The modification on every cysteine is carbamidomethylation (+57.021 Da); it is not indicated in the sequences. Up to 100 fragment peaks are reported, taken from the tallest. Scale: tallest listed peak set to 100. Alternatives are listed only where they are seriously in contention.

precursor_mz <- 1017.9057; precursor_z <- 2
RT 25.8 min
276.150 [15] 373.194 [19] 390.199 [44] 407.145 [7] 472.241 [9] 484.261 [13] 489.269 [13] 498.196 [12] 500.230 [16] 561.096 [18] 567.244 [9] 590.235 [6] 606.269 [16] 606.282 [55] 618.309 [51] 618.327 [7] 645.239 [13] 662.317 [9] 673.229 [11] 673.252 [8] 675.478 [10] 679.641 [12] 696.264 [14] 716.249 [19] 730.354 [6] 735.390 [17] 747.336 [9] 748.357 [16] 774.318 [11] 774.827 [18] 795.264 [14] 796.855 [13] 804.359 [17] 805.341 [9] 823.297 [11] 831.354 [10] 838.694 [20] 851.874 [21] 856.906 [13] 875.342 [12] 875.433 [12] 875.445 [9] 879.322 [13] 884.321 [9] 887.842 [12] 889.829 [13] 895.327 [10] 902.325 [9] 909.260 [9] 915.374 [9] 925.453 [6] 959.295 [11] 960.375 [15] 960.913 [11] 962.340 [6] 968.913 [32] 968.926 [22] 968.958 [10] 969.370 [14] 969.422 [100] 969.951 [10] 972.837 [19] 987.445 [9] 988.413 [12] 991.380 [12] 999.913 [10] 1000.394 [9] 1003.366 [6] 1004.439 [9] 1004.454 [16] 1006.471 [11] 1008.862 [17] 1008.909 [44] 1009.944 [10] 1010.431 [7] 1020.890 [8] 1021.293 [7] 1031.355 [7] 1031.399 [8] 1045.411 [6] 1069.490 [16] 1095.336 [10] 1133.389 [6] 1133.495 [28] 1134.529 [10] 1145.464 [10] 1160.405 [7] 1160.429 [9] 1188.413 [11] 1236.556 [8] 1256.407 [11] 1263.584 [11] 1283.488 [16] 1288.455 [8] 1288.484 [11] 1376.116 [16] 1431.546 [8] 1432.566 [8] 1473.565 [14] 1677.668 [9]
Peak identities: y4 at 489.269 | y5 +E at 618.309 | y8 +EQE at 1004.454 | y9 +E at 1133.495 | y9^2 at 567.244 | y13^2 at 823.297 | y14^2 +E at 887.842 | b3 +FLE at 390.199 | b5 +TD at 606.282 | b7 +S[Phospho]E at 902.325 | b8 +E at 1031.355 | b9 +E at 1160.405 | b10 +Q at 1288.455 | y4-17 at 472.241 | y8-17 at 987.445 | y13-98^2 at 774.318 | y14-17^2 at 879.322 | b7-18 at 884.321 | a8 at 1003.366 | parent-98^2 at 968.913 | parent-18^2 at 1008.909 | y13-98^2 iso1 at 774.827
Possible identities:
  FLETDS[Phospho]EEEQEEVNEK (tentative)
  FLET[Phospho]DSEEEQEEVNEK (tentative)
Species: Homo sapiens

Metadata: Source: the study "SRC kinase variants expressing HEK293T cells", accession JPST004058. Sample organism: Homo sapiens. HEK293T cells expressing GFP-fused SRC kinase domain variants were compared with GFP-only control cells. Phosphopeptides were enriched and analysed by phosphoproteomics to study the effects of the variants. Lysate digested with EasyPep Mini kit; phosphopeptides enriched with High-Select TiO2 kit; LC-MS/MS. Conditions of this sample: strain: HEK293T; material: cell lysate; extract: TiO2 phosphopeptide enrichment; genotype: GFP only (control). The peptides come from proteins digested with trypsin.